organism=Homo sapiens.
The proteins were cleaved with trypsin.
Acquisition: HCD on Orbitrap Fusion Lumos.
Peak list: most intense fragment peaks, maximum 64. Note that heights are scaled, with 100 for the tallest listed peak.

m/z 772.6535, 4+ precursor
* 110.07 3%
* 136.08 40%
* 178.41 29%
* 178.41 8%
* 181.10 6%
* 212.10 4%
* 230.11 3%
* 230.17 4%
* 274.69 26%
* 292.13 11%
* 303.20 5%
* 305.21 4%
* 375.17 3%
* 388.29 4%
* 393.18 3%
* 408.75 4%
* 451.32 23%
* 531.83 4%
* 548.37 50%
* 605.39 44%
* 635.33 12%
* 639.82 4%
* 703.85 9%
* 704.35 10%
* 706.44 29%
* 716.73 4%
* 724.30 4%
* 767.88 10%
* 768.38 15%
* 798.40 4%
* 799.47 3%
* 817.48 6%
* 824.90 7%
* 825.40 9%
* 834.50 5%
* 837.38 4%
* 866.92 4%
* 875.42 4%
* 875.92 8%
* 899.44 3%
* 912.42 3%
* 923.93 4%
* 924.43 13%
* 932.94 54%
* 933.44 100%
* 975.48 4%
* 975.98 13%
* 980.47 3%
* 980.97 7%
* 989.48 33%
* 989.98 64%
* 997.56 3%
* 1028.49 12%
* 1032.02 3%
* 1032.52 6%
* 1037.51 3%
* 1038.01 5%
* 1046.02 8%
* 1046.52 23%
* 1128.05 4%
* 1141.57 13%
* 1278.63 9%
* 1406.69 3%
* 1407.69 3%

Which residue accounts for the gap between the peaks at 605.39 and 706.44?
They sit 101.05 apart, and that matches threonine (T) (residue mass 101.05).

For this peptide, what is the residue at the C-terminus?
Lysine (K).

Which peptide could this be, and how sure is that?
[TMTpro]-NTDYTELHQQNTDLIYQTGPK[TMTpro]
Assignment confidence: secure

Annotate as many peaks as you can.
110.07 Imm-H
136.08 Imm-Y
212.10 int QT-18
230.11 int QT
274.69 y2(2+)
292.13 int YQ
303.20 y3(2+)
305.21 intact tag
375.17 int YQT-18
393.18 int YQT
408.75 y5-18(2+)
451.32 y1
548.37 y2
605.39 y3
635.33 b3
639.82 b8(2+)
703.85 b9(2+)
704.35 b9(2+) 13C
706.44 y4
767.88 b10(2+)
768.38 b10(2+) 13C
798.40 b4
817.48 y5-17
824.90 b11(2+)
825.40 b11(2+) 13C
834.50 y5
875.42 b12(2+)
875.92 b12(2+) 13C
899.44 b5
923.93 b13-18(2+)
924.43 b13-17(2+)
932.94 b13(2+)
933.44 b13(2+) 13C
980.47 b14-18(2+)
980.97 b14-17(2+)
989.48 b14(2+)
989.98 b14(2+) 13C
997.56 y6
1028.49 b6
1037.51 b15-17(2+)
1038.01 b15-17(2+) 13C
1046.02 b15(2+)
1141.57 b7
1278.63 b8
1406.69 b9
1407.69 b9 13C

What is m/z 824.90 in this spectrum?
m/z 824.90 corresponds to b11(2+), i.e. the first 11 residues (NTDYTELHQQN), charge 2+.

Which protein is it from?
Golgin subfamily A member 5 (GOLGA5, Q8TBA6), residues 39 to 59.

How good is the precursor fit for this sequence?
Error in ppm: +1.4 (calculated m/z 772.6524).

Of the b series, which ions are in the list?
b3, b4, b5, b6, b7, b8, b9, b10, b11, b12, b13, b14 and b15.